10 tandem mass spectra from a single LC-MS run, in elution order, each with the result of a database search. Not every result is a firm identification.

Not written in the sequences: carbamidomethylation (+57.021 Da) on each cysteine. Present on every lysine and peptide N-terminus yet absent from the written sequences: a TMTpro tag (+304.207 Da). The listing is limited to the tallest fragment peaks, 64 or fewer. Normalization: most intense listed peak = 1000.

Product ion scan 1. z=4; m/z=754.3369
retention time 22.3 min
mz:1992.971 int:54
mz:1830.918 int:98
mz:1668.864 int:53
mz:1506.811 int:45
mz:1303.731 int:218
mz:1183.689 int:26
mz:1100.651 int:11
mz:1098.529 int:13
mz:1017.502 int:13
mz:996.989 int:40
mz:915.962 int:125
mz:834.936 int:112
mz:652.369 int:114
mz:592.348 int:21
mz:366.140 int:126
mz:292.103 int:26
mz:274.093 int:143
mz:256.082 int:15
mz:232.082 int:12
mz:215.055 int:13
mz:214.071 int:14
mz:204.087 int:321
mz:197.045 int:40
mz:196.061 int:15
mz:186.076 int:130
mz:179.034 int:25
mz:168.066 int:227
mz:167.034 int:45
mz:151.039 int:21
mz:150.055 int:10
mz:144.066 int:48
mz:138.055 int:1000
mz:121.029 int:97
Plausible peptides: unidentified

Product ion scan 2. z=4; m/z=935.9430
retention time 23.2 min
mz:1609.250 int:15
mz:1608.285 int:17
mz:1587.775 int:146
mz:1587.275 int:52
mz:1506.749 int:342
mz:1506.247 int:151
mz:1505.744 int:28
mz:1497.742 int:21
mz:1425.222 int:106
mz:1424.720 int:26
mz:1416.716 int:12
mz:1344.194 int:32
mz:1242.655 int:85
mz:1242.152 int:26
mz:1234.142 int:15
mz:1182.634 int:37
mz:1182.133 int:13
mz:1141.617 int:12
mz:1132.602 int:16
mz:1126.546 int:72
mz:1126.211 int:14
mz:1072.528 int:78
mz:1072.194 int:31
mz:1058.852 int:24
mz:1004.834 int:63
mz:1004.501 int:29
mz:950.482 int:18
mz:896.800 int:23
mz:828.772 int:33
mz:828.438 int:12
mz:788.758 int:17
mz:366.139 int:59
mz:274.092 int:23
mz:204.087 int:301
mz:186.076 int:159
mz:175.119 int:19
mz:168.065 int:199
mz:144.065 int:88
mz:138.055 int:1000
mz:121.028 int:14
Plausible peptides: unknown

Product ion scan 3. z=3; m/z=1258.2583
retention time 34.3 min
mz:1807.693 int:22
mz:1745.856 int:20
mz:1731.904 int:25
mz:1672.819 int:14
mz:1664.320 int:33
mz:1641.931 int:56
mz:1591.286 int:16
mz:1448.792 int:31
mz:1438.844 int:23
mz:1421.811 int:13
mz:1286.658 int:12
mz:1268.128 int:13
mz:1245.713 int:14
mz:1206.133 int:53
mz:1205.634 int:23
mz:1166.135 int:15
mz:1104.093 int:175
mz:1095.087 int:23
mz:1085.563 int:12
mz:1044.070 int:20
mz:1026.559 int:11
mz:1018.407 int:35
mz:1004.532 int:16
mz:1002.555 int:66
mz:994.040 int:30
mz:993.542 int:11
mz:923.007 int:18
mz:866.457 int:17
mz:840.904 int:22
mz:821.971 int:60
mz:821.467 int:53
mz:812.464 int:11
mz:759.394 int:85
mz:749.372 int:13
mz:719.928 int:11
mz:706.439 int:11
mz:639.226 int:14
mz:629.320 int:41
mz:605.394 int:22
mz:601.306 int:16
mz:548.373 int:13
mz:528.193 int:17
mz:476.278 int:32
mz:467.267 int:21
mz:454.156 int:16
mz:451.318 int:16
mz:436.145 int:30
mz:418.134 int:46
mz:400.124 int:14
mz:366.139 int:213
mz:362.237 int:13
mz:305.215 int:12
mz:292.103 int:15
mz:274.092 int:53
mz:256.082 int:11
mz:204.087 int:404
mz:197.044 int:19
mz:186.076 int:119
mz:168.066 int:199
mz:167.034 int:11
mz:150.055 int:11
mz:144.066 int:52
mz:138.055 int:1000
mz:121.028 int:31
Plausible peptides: {"GNPGEPGLNGTTGPK with an N-glycan of about 1769 Da, composition not settled": 0.90}
What each peak is:
oxonium HexNAc fragment 138.055
oxonium HexNAc fragment 144.066
oxonium HexNAc-2H2O 168.066
oxonium HexNAc-H2O 186.076
oxonium HexNAc 204.087
whole tag 305.215
b1 362.237
oxonium HexHexNAc 366.139
y1 451.318
b2 476.278
oxonium Hex2HexNAc 528.193
y2 548.373
y3 605.394
y4 706.439
b5 759.394
Y0^2 1002.555
b8 1026.559
Y1^2 1104.093
Y2^2 1205.634
Y2^2 13C 1206.133
y10 1245.713
Y3^2 1286.658

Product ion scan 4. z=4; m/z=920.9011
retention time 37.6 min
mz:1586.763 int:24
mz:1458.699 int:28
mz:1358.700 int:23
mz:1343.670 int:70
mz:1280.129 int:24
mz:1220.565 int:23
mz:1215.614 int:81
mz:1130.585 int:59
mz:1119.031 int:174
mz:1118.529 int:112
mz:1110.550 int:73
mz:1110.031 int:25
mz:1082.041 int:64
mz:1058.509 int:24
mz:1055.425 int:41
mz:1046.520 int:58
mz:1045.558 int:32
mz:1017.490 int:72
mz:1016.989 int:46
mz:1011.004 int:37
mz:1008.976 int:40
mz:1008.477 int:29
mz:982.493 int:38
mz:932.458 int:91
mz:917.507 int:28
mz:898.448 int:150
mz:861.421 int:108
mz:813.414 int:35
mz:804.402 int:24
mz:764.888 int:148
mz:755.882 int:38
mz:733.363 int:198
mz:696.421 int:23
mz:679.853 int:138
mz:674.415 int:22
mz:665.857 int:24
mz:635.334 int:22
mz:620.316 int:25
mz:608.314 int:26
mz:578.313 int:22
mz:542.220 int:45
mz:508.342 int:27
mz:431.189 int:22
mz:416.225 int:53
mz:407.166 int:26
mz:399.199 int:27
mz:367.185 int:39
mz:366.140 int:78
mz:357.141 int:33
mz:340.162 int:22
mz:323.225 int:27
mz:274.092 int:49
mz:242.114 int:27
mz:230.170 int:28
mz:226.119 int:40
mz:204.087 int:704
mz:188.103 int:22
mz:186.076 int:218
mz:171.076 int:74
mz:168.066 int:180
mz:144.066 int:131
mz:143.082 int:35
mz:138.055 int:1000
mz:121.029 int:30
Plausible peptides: {"DECWCPANSTGK with an N-glycan of about 1648 Da, composition not settled": 0.90}
What each peak is:
oxonium HexNAc fragment 138.055
oxonium HexNAc fragment 144.066
oxonium HexNAc-2H2O 168.066
oxonium HexNAc-H2O 186.076
oxonium HexNAc 204.087
oxonium HexHexNAc 366.140
y2 508.342
y4 696.421
Y0^2 1016.989
Y0^2 13C 1017.490
b5 1055.425
Y1^2 1118.529
Y1^2 13C 1119.031

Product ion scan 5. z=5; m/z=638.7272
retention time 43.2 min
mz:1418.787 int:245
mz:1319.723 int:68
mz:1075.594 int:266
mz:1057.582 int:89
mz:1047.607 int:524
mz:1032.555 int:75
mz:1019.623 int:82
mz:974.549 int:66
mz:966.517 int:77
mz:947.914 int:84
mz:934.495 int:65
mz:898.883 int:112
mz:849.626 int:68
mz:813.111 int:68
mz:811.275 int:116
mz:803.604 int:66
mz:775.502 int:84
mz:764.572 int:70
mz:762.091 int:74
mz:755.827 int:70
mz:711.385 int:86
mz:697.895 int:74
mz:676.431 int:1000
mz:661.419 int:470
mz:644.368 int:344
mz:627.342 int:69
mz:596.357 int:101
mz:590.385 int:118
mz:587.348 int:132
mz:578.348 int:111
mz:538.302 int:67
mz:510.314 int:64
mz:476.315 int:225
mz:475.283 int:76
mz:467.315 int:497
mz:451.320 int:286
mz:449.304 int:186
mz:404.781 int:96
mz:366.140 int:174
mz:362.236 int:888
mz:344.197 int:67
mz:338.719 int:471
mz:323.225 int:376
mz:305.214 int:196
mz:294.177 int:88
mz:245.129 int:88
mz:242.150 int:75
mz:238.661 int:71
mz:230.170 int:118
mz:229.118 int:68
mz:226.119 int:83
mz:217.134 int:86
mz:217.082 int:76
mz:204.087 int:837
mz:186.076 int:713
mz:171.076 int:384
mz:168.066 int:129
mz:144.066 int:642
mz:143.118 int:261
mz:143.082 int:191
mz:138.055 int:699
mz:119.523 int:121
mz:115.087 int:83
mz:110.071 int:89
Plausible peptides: {"ATLAPSETPFVPQK with O-linked sugar of composition HexNAc3Hex3 (+1095.397 Da) (unlocalised)": 0.90}
What each peak is:
oxonium HexNAc fragment 138.055
oxonium HexNAc fragment 144.066
oxonium HexNAc-2H2O 168.066
oxonium HexNAc-H2O 186.076
oxonium HexNAc 204.087
int SE 217.082
int PF-28 217.134
int PQ 226.119
int PF 245.129
whole tag 305.214
y3^2 338.719
int PFV 344.197
oxonium HexHexNAc 366.140
a2 449.304
y1 451.320
y6^2 510.314
b3 590.385
b4 661.419
y3 676.431
y4 775.502
b7 974.549
y6 1019.623
Y0^2 1047.607
b8-18 1057.582
b8 1075.594
b10 1319.723
b11 1418.787

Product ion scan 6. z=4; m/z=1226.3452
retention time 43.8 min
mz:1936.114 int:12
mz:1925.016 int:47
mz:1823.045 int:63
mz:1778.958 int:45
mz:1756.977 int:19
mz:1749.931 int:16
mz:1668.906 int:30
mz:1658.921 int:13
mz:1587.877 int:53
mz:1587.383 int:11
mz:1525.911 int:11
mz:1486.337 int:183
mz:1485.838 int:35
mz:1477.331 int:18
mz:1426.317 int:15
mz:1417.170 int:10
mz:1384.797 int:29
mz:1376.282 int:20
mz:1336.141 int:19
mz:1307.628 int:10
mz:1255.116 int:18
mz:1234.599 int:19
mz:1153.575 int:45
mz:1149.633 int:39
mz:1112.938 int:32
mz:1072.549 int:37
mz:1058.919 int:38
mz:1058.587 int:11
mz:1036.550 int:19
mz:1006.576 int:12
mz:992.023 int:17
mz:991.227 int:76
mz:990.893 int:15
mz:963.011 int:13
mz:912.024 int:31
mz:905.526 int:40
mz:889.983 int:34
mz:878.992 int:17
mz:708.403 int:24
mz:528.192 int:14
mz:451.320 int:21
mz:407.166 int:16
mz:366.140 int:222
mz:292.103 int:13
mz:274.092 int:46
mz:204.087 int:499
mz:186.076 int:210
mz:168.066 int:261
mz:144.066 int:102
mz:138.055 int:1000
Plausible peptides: {"NETLALPAESKTPEVEK with an N-glycan of about 2134 Da, composition not settled": 0.90}
What each peak is:
oxonium HexNAc fragment 138.055
oxonium HexNAc fragment 144.066
oxonium HexNAc-2H2O 168.066
oxonium HexNAc-H2O 186.076
oxonium HexNAc 204.087
oxonium HexHexNAc 366.140
y1 451.320
oxonium Hex2HexNAc 528.192
y5 905.526
y11^2 912.024
Y1^3 991.227
y6 1006.576
Y2^3 1058.919
Y3^3 1112.938
Y0^2 1384.797
Y1^2 1486.337
y8 1525.911
Y2^2 1587.877
Y3^2 1668.906
Y4^2 1749.931
y11 1823.045
y12 1936.114

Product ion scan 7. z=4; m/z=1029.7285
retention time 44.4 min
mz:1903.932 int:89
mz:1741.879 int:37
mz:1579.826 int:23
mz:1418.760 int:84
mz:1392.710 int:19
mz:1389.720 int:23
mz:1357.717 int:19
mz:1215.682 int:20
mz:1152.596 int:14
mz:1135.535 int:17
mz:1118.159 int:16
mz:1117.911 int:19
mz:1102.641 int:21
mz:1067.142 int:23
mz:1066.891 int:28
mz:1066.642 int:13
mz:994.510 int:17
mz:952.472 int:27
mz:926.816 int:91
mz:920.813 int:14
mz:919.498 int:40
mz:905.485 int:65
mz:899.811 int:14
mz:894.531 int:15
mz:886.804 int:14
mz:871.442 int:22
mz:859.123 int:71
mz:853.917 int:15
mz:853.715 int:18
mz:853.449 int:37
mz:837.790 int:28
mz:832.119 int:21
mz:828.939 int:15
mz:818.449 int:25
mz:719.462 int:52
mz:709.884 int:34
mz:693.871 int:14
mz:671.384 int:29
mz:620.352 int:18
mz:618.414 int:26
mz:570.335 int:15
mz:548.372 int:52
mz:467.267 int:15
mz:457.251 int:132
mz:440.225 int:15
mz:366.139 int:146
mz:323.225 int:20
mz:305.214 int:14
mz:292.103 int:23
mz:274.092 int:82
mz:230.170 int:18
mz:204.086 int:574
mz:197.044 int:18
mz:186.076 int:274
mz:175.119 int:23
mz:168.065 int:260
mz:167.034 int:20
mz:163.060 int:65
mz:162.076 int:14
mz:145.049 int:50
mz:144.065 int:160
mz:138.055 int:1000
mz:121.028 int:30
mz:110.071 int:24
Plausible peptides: {"TVLTPATNHM[+15.9949]GNVTFTIPANR carrying about 1541 Da of N-glycan of unsettled composition": 0.90}
What each peak is:
imm H 110.071
oxonium HexNAc fragment 138.055
oxonium HexNAc fragment 144.065
oxonium HexNAc-2H2O 168.065
y1 175.119
oxonium HexNAc-H2O 186.076
oxonium HexNAc 204.086
whole tag 305.214
oxonium HexHexNAc 366.139
y4-17 440.225
y4 457.251
y5 570.335
b3 618.414
b9^2 620.352
y6 671.384
b10^2 693.871
b4 719.462
y7 818.449
b13^2 828.939
Y0^3 859.123
y8 919.498
Y1^3 926.816
b16-18^2 994.510
b8 1102.641
Y1^2 1389.720

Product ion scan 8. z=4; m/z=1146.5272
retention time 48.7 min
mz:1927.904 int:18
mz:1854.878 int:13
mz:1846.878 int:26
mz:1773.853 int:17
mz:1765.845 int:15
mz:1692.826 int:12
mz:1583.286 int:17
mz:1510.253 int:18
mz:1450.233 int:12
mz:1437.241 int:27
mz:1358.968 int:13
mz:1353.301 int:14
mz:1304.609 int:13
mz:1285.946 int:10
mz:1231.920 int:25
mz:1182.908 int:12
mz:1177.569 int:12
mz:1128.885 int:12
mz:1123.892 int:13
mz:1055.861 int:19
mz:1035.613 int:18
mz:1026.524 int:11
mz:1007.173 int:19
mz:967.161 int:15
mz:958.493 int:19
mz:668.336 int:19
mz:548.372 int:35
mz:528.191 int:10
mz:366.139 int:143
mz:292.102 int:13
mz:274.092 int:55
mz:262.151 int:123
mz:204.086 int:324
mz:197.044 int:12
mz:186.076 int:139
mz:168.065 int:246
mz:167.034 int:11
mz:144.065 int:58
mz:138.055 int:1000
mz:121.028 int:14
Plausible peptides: no peptide assigned

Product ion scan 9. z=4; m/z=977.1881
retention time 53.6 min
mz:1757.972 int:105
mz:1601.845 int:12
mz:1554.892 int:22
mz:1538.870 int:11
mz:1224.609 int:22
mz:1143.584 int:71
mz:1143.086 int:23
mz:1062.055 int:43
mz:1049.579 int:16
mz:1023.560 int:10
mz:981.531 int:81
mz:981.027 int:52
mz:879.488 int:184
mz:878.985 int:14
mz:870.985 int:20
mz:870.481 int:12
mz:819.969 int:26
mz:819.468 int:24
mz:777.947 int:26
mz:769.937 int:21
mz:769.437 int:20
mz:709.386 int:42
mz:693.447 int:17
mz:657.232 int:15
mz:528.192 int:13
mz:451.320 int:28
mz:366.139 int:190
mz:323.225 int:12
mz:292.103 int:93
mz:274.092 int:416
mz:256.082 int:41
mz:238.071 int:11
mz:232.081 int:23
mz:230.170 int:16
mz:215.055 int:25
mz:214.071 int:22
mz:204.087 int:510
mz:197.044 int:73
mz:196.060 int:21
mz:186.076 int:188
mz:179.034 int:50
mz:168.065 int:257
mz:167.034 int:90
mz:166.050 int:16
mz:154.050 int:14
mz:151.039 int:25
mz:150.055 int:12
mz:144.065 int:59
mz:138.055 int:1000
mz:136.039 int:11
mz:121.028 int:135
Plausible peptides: {"NISQDLEK plus an N-glycan near 2351 Da; its composition is open": 0.90}
What each peak is:
oxonium HexNAc fragment 138.055
oxonium HexNAc fragment 144.065
oxonium HexNAc-2H2O 168.065
oxonium HexNAc-H2O 186.076
oxonium HexNAc 204.087
oxonium NeuAc-H2O 274.092
oxonium NeuAc 292.103
oxonium HexHexNAc 366.139
y1 451.320
oxonium Hex2HexNAc 528.192
oxonium HexHexNAcNeuAc 657.232
y3 693.447
Y0^2 777.947
Y1^2 879.488
Y2^2 981.027
Y2^2 13C 981.531
y6 1023.560
Y3^2 1062.055
Y4^2 1143.086
Y0 1554.892
Y1 1757.972

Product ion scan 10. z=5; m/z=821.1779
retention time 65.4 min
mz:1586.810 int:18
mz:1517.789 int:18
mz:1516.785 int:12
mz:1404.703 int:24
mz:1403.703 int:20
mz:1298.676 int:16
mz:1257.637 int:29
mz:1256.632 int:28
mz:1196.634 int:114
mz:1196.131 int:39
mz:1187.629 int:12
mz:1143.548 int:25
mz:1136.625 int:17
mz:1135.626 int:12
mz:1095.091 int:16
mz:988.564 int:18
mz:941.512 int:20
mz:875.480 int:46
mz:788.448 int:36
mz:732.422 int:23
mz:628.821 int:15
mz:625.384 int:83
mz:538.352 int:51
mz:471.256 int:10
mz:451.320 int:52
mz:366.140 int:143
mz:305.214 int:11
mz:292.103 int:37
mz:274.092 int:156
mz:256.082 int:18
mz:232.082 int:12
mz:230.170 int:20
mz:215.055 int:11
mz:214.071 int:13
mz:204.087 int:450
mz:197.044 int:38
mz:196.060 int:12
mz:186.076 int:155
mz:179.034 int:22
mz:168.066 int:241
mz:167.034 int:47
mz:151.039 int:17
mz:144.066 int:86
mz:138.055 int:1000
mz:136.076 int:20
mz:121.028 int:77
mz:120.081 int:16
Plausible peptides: no peptide assigned

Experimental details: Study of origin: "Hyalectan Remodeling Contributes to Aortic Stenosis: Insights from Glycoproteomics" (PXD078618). Sample species: Homo sapiens. Glycoproteomic profiling of human aortic valve leaflets to study extracellular matrix and proteoglycan (hyalectan) remodeling in calcific aortic valve disease. Control valves from transplant donors were compared with noncalcified and calcified regions of diseased valves, multiplexed by TMTpro labelling with a pooled reference channel. The sample: material: aortic valve leaflet; extract: guanidine HCl extract, glycopeptide enriched (HILIC-Z); multiplexed groups: control valve, noncalcified and calcified regions of diseased valve, pooled reference. Proteolytic enzyme: trypsin. Instrument: Orbitrap Ascend; fragmentation: HCD.